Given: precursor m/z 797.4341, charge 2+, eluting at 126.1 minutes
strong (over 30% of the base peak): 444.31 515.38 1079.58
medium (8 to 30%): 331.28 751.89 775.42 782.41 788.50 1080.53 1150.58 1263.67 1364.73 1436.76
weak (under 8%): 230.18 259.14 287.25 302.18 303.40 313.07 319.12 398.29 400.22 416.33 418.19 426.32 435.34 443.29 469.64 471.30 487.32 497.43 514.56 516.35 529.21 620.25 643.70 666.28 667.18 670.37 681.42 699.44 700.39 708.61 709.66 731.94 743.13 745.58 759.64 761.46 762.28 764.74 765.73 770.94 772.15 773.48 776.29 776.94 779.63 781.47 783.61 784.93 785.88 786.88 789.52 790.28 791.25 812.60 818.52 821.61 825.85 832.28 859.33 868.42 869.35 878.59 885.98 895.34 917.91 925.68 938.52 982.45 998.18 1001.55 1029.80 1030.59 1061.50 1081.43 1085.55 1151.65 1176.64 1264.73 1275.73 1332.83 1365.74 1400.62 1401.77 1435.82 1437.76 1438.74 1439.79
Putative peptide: (tmt)-TLAPSLGC(cam)FVGSR, secure, 99%
PTMs: a TMT 6/10/11-plex tag on the N-terminus and carbamidomethylation on C8
Elemental formula: C67[13C]4H117N18[15N]O20S
Calculated mass: 1592.8548 Da
Mass error: -0.7 ppm
Explained intensity: 62%
Backbone bonds with an ion: 8 of 12
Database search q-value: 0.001
Protein match: Translocator protein (TSPO, P30536)
Location: 12-24
Taxon: Homo sapiens
Measured neutral mass: 1592.854 Da
Cleavage: one end was not made by the enzyme
Residues whose order the peaks leave open: G7-F9, G11-R13
Annotation:
  303.40 a1
  331.28 b1
  400.22 y4-H2O
  416.33 a2
  426.32 b2-H2O
  444.31 b2
  487.32 a3
  515.38 b3
  516.35 b3 M+1
  681.42 b5-H2O
  699.44 b5
  700.39 b5 M+1
  782.41 y7
  788.50 precursor-H2O 2+
  812.60 b6
  982.45 y9
  1079.58 y10
  1080.53 y10 M+1
  1150.58 y11
  1151.65 y11 M+1
  1176.64 b9
  1263.67 y12
  1264.73 y12 M+1
  1275.73 b10
  1401.77 b12-H2O

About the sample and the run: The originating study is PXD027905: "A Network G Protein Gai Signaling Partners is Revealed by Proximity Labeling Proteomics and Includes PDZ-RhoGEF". The specimen is from Homo sapiens. Proteolytic enzyme: trypsin. The mass spectrometer used was Orbitrap Fusion, with CID as the fragmentation method. Low-resolution MS/MS; allow 0.5 m/z on fragment masses.